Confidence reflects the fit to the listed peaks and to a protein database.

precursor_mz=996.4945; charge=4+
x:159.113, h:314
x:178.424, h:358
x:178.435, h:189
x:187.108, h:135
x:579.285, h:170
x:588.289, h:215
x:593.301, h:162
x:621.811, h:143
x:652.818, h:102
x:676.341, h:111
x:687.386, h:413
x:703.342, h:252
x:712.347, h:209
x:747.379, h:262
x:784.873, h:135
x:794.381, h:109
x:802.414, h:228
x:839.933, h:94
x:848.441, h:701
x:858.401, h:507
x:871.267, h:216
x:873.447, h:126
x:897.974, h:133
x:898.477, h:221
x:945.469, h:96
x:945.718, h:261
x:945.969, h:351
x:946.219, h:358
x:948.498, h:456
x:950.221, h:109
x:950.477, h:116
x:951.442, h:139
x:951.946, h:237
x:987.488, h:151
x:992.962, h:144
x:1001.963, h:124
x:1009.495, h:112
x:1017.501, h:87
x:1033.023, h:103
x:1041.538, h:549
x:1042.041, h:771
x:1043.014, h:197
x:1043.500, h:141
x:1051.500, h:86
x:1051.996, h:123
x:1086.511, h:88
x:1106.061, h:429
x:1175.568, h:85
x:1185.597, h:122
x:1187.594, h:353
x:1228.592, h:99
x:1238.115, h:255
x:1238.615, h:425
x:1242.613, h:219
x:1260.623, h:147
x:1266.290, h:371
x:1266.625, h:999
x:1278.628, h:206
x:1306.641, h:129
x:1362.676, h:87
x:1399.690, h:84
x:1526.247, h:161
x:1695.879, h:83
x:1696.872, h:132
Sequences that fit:
1. SVPPSASHVAPTETFTYEWTVPKEVGPTNADPVC[Carbamidomethyl]LAK - highly likely, 90%
Error: +0.8 ppm; Bonds covered: 16 of 36; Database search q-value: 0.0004; Protein's organism: Homo sapiens; Measured neutral mass: 3981.949 Da
Matched peaks: 159.113 -> a(2); 187.108 -> b(2); 579.285 -> int. PSASHV; 593.301 -> y(11)^2+; 621.811 -> y(12)^2+; 687.386 -> y(6); 802.414 -> y(7); 839.933 -> y(16)-NH3^2+; 848.441 -> y(16)^2+; 873.447 -> y(8); 897.974 -> y(17)^2+; 898.477 -> y(17)^2+ 13C; 948.498 -> y(18)^2+; 951.442 -> b(18)^2+; 951.946 -> b(18)^2+ 13C; 987.488 -> y(9); 1017.501 -> y(27)^3+; 1033.023 -> y(19)-NH3^2+; 1041.538 -> y(19)^2+; 1042.041 -> y(19)^2+ 13C; 1106.061 -> y(20)^2+; 1185.597 -> y(11); 1187.594 -> y(21)^2+; 1238.115 -> y(22)^2+; 1238.615 -> y(22)^2+ 13C; 1242.613 -> y(12); 1260.623 -> b(13); 1266.290 -> y(35)^3+; 1266.625 -> y(35)^3+ 13C; 1362.676 -> b(25)-NH3^2+; 1399.690 -> b(26)^2+; 1695.879 -> y(16); 1696.872 -> y(16) 13C

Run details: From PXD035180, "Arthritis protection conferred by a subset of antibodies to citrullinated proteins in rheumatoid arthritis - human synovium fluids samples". The material is from Homo sapiens. Conditions of this sample: material: synovial fluid, immunoprecipitated; clinical group: rheumatoid arthritis. Proteolytic enzyme: trypsin. Fragmentation was carried out by HCD, with Orbitrap Fusion Lumos as the instrument.